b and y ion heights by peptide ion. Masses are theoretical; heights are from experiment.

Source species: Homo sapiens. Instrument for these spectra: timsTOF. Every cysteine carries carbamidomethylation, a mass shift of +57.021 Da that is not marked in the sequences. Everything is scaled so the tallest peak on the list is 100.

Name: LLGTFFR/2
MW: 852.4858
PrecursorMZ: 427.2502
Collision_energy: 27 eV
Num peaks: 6
227.175 5 b2
322.187 7 y2
469.256 18 y3
570.303 6 y4
627.325 100 y5
740.409 18 y6

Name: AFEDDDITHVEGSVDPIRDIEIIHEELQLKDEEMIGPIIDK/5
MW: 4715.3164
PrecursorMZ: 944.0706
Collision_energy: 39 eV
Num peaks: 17
262.140 78 y2
375.224 93 y3
463.182 56 b4
522.717 90 b9++
585.361 28 y5
642.382 100 y6
750.903 81 y13++
755.466 66 y7
806.320 35 b7
815.847 23 b15++
886.507 44 y8
935.995 54 y16++
1000.516 80 y17++
1015.549 38 y9
1125.588 64 y19++
1144.592 28 y10
1272.538 30 b11

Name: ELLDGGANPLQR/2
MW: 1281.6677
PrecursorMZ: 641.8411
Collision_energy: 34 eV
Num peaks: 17
243.134 5 b2
303.178 11 y2
356.218 9 b3
416.262 11 y3
471.245 6 b4
513.314 51 y4
585.288 11 b6
627.357 24 y5
656.325 10 b7
698.394 6 y6
755.416 22 y7
770.368 17 b8
812.437 47 y8
867.421 7 b9
927.464 100 y9
1040.548 29 y10
1153.632 9 y11

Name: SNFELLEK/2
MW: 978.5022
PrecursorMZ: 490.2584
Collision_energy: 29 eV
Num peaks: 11
202.082 78 b2
276.155 44 y2
349.151 22 b3
389.239 27 y3
478.193 48 b4
502.324 51 y4
591.277 26 b5
631.366 100 y5
704.361 17 b6
778.435 81 y6
892.477 27 y7

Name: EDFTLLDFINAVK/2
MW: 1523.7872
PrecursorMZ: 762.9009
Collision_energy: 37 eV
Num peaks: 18
245.077 21 b2
317.218 28 y3
392.145 20 b3
431.261 45 y4
493.193 11 b4
544.345 44 y5
606.277 24 b5
691.414 45 y6
719.361 12 b6
806.441 67 y7
834.388 16 b7
919.525 100 y8
981.456 9 b8
1032.609 67 y9
1094.540 8 b9
1133.656 51 y10
1279.620 13 b11
1280.725 12 y11

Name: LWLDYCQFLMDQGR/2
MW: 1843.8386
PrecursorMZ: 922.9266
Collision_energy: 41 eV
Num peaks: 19
300.171 100 b2
360.199 57 y3
413.255 33 b3
475.226 36 y4
528.282 52 b4
606.266 100 y5
691.345 51 b5
719.350 22 y6
851.376 24 b6
866.419 32 y7
979.434 20 b7
994.477 53 y8
1126.503 15 b8
1154.508 22 y9
1239.587 17 b9
1317.571 22 y10
1370.627 11 b10
1432.598 18 y11
1545.682 11 y12